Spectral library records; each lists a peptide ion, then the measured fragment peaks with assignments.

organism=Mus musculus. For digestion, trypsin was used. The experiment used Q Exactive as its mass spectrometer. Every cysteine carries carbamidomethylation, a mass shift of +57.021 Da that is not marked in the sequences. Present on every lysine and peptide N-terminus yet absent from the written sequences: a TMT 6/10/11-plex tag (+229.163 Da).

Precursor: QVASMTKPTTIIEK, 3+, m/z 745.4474
230.170;76 "tag ion"
330.236;7 "a1"
358.230;35 "b1"
376.277;39 "y1"
457.301;17 "b2"
505.321;22 "y2"
528.339;14 "b3"
588.867;10
602.861;70 "b7 2+"
618.406;23 "y3"
631.838;9
632.343;11
640.904;52
642.326;100
662.914;8
702.421;8
703.283;15
714.455;70 "y4-NH3"
730.443;9
731.111;22
739.449;20 "precursor-H2O 3+"
747.112;26
752.437;14 "b10 2+"
752.929;8
808.983;11 "b11 2+"
832.534;8 "y5"
847.458;8 "b6"
854.512;10
865.518;7 "b12 2+"
866.025;10 "b12 2+ isotope"
889.528;19 "y12 2+"
890.028;25 "y12 2+ isotope"
930.544;16 "y13-NH3 2+"
939.063;25 "y13 2+"
1003.088;12
1030.633;52 "y7"
1038.614;19
1039.116;50
1039.614;83
1048.581;7
Reliability: 0.99

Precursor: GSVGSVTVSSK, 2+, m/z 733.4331
100.121;14
103.347;11
178.773;13
230.171;100 "tag ion"
255.907;13
376.279;43 "y1"
519.312;15
530.322;18 "b4"
550.342;32 "y3"
617.353;18 "b5"
626.367;19
626.853;15
701.883;20
716.419;26 "b6"
724.428;23 "precursor-H2O 2+"
724.930;37 "precursor-NH3 2+"
725.420;20
818.471;17
936.542;15 "y7"
982.167;16
993.563;27 "y8"
1007.318;16
1179.651;16
1308.735;38
1309.752;60
1311.757;28
1410.600;14
Reliability: 0.99

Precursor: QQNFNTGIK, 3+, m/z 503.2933
120.081;54 "Imm-F"
143.118;4
169.097;5
216.098;7 "int NT"
230.171;20 "tag ion"
234.151;5
248.148;6
248.181;6
269.645;4
276.658;7
278.159;10
292.156;4
300.669;7
327.182;5
334.666;5
341.179;19
349.725;4
358.229;24 "b1"
374.203;8
375.256;6
376.276;100 "y1"
376.698;23
473.239;6
486.288;26 "b2"
489.361;25 "y2"
523.346;12
546.383;50 "y3"
572.341;9 "a3"
600.332;59 "b3"
647.430;19 "y4"
654.386;11
719.408;8 "a4"
743.463;7 "y5-H2O"
744.451;9 "y5-NH3"
747.400;19 "b4"
761.473;10 "y5"
764.425;4
861.443;13 "b5"
1002.488;4 "b7-NH3"
1019.516;5 "b7"
Reliability: 0.99

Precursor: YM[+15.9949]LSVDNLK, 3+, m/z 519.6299
133.086;26
159.113;6 "int SV-CO"
167.056;5
177.112;9
187.108;5 "int SV"
224.641;7
230.077;7 "int DN"
230.170;22 "tag ion"
270.638;13
299.062;21
329.692;10
338.697;7
361.691;20
365.236;5 "a1"
370.696;15
376.276;100 "y1"
393.236;18 "b1"
397.228;7
476.270;6 "b2-CH4SO"
488.793;5
489.360;24 "y2"
540.270;41 "b2"
586.378;8 "y3-NH3"
589.354;5 "b3-CH4SO"
603.403;19 "y3"
625.357;6 "a3"
653.353;23 "b3"
658.376;5
676.386;10 "b4-CH4SO"
701.403;21 "y4-NH3"
718.430;22 "y4"
722.375;15 "b4-H2O"
740.386;22 "b4"
800.470;5 "y5-NH3"
803.423;7
847.452;10
890.482;5 "b6-CH4SO"
891.481;12
954.475;7 "b6"
1068.524;5 "b7"
Reliability: 0.99